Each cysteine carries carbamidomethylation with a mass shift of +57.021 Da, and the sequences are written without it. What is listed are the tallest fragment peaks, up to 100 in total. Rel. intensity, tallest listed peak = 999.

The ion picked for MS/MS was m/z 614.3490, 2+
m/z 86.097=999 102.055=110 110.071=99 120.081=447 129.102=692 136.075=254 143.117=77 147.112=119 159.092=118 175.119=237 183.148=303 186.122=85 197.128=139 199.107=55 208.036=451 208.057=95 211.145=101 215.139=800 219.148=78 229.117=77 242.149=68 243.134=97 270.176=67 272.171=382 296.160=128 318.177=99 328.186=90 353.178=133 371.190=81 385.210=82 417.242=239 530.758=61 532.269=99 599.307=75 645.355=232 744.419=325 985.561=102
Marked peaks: immonium L/I = 86.097; a1 = 102.055; y1-18 = 129.102; y1 = 147.112; a2 = 215.139; LD internal = 229.117; IAG internal = 242.149; b2 = 243.134; b3-18 = 296.160; y3 = 318.177; VLD internal = 328.186; b4-18 = 353.178; b4 = 371.190; y4 = 417.242; y5 = 532.269; y6 = 645.355; y7 = 744.419; y10 = 985.561
Peptide call: EIAGIVLDVGNK (99%)
Mods: none; Calculated monoisotopic mass: 1226.6871 Da; Bond coverage: 8 of 11; Organism: Felis catus; Neutral mass: 1226.683 Da; Stretches of unproven order: E1-I2, A3-G4, G10-N11

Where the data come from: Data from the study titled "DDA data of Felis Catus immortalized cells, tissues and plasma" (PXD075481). Derived from Felis catus. The sample: material: brain tissue; health: healthy. Digestion: trypsin. Fragment spectra were generated by HCD and measured on Q Exactive HF.